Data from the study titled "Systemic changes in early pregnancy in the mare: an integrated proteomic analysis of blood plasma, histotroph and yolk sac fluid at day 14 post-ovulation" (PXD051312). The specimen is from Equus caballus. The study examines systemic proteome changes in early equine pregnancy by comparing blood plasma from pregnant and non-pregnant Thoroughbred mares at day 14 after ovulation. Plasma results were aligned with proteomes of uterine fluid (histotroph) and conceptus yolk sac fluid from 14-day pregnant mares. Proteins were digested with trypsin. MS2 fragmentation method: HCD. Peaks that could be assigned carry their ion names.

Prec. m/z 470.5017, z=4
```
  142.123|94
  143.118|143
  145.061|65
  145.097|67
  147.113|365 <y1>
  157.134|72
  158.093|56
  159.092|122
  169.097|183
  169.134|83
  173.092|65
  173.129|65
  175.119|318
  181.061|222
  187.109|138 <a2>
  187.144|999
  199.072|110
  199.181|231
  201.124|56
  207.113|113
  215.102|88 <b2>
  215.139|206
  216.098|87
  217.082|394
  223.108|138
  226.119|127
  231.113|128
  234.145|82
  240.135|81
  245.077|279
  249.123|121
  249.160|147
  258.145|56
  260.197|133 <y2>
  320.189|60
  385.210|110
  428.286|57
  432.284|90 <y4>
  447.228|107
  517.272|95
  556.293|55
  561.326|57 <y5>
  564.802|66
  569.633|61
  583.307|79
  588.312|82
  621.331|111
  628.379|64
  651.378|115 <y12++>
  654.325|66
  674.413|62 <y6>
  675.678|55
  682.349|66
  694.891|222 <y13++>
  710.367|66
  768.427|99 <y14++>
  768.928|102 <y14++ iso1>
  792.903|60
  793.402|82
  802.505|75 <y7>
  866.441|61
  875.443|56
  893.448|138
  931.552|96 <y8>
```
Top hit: VDEFSGANKEKLEATIK (99%)
PTMs: none | Elemental formula: C82H135N21O29 | Mass error: +2.3 ppm | Bond coverage: 11 of 16 | Observed mass: 1877.978 Da | Order not shown by the fragments: V1-D2, G6-K9, A14-T15